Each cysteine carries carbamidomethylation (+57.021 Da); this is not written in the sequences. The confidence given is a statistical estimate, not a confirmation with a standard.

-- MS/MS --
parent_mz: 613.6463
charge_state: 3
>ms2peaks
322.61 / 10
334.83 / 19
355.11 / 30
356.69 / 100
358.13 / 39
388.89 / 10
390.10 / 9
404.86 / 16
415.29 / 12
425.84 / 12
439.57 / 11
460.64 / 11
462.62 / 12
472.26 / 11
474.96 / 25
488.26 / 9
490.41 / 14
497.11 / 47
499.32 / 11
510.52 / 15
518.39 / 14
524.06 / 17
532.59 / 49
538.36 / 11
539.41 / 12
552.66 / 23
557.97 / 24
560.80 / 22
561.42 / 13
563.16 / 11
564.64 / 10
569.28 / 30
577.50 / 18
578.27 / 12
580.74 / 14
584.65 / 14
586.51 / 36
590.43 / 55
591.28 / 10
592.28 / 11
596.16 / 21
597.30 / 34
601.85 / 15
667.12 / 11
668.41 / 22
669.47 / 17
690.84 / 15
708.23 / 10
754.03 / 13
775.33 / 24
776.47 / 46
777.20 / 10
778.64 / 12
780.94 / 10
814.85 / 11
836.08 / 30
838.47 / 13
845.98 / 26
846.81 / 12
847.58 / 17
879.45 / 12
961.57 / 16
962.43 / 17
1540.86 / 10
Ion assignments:
590.43,y5
776.47,y7
388.89,y7^2
961.57,y9
586.51,y11^2
836.08,y15^2
557.97,y15^3
597.30,b5
668.41,b6
334.83,b6^2
497.11,b9^2
532.59,b10^2
560.80,b11^2
754.03,b15^2
577.50,y11-18^2
667.12,b13-18^2
591.28,y5+i
Putative IDs:
  APQYHAPINAGQ[+0.9840]TVGWK	strong, 85%
  something else	very weak, 15%
PTMs: deamidation on Q12; Formula: C84H123N23O24; Precursor mass error: +3.2 ppm; Bond coverage: 9 of 16; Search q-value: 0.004; Organism: Serendipita vermifera; Neutral mass: 1837.917 Da; Order not fixed by the main ion series: A1-P2, Q3-H5, P7-I8, T13-G15, W16-K17

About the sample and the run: Material from Serendipita vermifera MAFF 305830 was analysed. Protease used: trypsin. Expect fragment mass errors of up to 0.5 m/z.